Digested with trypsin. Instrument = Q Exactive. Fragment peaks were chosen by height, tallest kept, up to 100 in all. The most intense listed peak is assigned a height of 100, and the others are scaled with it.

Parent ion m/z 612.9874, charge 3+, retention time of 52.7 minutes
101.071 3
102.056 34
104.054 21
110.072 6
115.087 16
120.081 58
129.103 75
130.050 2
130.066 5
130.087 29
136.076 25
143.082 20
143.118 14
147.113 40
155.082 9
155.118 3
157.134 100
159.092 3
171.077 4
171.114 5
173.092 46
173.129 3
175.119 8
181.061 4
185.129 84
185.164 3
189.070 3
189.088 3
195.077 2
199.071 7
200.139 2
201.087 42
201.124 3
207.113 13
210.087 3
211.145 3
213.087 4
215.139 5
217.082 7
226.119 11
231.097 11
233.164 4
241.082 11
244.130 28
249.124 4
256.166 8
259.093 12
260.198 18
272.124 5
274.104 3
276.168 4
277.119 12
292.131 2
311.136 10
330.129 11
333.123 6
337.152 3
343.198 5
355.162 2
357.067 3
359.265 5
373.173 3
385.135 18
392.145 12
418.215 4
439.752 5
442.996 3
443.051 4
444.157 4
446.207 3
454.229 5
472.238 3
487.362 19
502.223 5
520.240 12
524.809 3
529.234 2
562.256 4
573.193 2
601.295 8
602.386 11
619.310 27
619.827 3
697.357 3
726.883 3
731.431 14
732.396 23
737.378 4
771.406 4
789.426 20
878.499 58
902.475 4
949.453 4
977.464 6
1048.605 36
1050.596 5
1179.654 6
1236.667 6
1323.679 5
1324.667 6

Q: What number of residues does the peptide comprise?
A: It has 17 residues.

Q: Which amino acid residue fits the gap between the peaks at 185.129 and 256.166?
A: Gap 71.037: alanine (A), residue mass 71.037.

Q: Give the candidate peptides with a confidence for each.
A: LAAEESGMGIFEDKVIK, very high, 99%

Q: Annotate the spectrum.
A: [(102.06, "immonium E"), (104.05, "immonium M"), (115.09, "internal-AA-28"), (120.08, "immonium F"), (129.10, "y1-18"), (130.09, "y1-17"), (143.08, "internal-AA"), (143.12, "internal-GI-28"), (147.11, "y1"), (157.13, "a2"), (171.11, "internal-GI"), (173.09, "internal-AE-28"), (185.13, "b2"), (189.07, "internal-GM"), (189.09, "internal-ES-28"), (199.07, "internal-ES-18"), (201.09, "internal-AE"), (217.08, "internal-ES"), (231.10, "internal-EE-28"), (241.08, "internal-EE-18"), (244.13, "internal-DK"), (249.12, "internal-FE-28"), (256.17, "b3"), (259.09, "internal-EE"), (260.20, "y2"), (272.12, "internal-AAE"), (274.10, "internal-ESG"), (277.12, "internal-FE"), (330.13, "internal-AEE"), (333.12, "internal-SGMG"), (343.20, "internal-DKV"), (355.16, "internal-EDK-18"), (359.27, "y3"), (373.17, "internal-EDK"), (392.15, "internal-FED"), (439.75, "y7^2"), (472.24, "internal-EDKV"), (487.36, "y4"), (520.24, "internal-FEDK"), (524.81, "y9^2"), (602.39, "y5"), (731.43, "y6"), (878.50, "y7"), (1048.61, "y9"), (1179.65, "y10"), (1236.67, "y11")]

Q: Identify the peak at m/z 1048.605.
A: Peak m/z 1048.605 -> y9: the last 9 residues (GIFEDKVIK), charge 1+.

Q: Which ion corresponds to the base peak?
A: m/z: 157.134 | Ion: a2 | Description: the first 2 residues (LA), charge 1+, minus CO

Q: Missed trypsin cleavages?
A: Cleavage did not occur after K14; the total is 1.

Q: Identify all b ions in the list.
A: b2 and b3.